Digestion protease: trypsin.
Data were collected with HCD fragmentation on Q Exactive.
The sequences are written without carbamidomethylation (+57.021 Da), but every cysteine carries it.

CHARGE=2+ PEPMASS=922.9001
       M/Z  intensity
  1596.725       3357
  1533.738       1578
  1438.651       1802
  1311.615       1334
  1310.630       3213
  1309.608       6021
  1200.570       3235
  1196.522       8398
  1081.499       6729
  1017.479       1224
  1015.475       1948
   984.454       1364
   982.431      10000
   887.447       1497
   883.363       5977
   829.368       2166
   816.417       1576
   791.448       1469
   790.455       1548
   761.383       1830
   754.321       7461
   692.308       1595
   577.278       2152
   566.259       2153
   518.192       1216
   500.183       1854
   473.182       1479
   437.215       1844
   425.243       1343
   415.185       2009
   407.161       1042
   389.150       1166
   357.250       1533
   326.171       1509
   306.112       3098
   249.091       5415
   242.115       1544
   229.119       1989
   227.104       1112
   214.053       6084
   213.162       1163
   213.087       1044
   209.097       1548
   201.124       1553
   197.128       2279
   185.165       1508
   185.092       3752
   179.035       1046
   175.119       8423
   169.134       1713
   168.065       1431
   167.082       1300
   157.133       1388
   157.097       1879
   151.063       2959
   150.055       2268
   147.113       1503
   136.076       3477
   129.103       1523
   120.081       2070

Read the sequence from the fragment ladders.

At charge 2+, a precursor m/z of 922.9001 gives a neutral mass of 1843.786 Da.

y ladder as read from the C-terminus, with water plus a proton (19.018) as the base:
y1 175.119: +156.101 = R
y3 437.215: +262.096 = a gap that fits D + F, or M + M (order open)
y4 566.259: +129.044 = E
y6 754.321: +188.062 = a gap that fits G + M, or S + T (order open)
y7 883.363: +129.042 = E
y8 982.431: +99.068 = V
y9 1081.499: +99.068 = V
y10 1196.522: +115.023 = D
y11 1309.608: +113.086 = L/I
y12 1438.651: +129.043 = E
y14 1596.725: +158.074 = a gap that fits A + S, or G + T (order open)
From the last y ion to the whole peptide (MH+): 248.07 = a gap that fits M(+15.99) + T (order open)

The b series goes from the N-terminus, and its starting value is a proton (1.007):
b2 249.091: +248.084 = a gap that fits M(+15.99) + T (order open)
b3 306.112: +57.021 = G
b4 407.161: +101.049 = T

Result: <gap 248.084>GTELDVVE<gap 188.062>E<gap 262.096>R, incomplete where a mass is shown. L is written for L/I.

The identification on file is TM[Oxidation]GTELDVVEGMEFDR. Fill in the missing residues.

- TM[Oxidation]: calculated 248.083, observed 248.084
- GM: calculated 188.062, observed 188.062
- FD: calculated 262.095, observed 262.096
Total: 1843.797 Da calculated, 1843.786 Da from the precursor.

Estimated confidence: probable
Matched peaks: [(175.119, "y1+"), (437.215, "y3+"), (566.259, "y4+"), (754.321, "y6+"), (883.363, "y7+"), (982.431, "y8+"), (1081.499, "y9+"), (1196.522, "y10+"), (1309.608, "y11+"), (1438.651, "y12+"), (1596.725, "y14+"), (249.091, "b2+"), (306.112, "b3+"), (407.161, "b4+"), (185.092, "b2-CH4SO+"), (242.115, "b3-CH4SO+"), (389.150, "b4-H2O+"), (518.192, "b5-H2O+"), (201.124, "int. LD-CO"), (229.119, "int. LD"), (120.081, "imm(F)")]